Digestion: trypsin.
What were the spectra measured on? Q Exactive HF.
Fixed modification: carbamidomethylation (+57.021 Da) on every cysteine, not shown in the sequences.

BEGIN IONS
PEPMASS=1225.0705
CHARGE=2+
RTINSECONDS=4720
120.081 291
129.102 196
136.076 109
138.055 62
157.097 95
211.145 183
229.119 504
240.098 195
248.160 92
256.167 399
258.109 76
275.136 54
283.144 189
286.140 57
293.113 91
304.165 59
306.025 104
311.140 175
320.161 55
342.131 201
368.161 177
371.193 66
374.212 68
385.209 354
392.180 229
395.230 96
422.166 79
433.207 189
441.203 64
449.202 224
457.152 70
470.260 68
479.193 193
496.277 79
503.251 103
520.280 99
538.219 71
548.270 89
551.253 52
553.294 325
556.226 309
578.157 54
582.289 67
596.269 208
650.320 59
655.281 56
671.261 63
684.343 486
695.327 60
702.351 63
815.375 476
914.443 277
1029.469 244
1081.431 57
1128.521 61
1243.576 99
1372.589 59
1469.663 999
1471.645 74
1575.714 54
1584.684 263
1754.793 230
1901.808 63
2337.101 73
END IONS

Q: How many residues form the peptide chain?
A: 22 residues long.

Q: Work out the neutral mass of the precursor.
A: 2448.126 Da [(m/z − 1.00728) × 2].

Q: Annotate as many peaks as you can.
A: {"248.160": "y2", "395.230": "y3", "496.277": "y4", "553.294": "y5", "684.343": "y6", "815.375": "y7", "914.443": "y8", "1029.469": "y9", "1128.521": "y10", "1243.576": "y11", "1372.589": "y12", "1469.663": "y13", "1584.684": "y14", "1754.793": "y16", "157.097": "b2", "256.167": "b3", "385.209": "b4", "548.270": "b5", "695.327": "b6", "129.102": "a2", "229.119": "int(VE)", "283.144": "int(YF-CO)", "286.140": "int(GLD)", "293.113": "int(EY)", "311.140": "int(YF)", "342.131": "int(DPE)", "368.161": "int(YFG)", "392.180": "int(VEY)", "433.207": "int(FGLD)", "457.152": "int(DPED)", "556.226": "int(PEDVD)", "120.081": "imm(F)", "136.076": "imm(Y)"}

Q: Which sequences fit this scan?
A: GVVEYFGLDPEDVDVMMGTFTK
Confidence: near certain, 99%

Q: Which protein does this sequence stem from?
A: Serine palmitoyltransferase 2 (SPTLC2, O15270), residues 358 to 379.

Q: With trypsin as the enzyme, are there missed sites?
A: No.

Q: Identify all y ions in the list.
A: y2, y3, y4, y5, y6, y7, y8, y9, y10, y11, y12, y13, y14 and y16.

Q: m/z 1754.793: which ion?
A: What appears at m/z 1754.793 is y16, namely the last 16 residues (GLDPEDVDVMMGTFTK), charge 1+.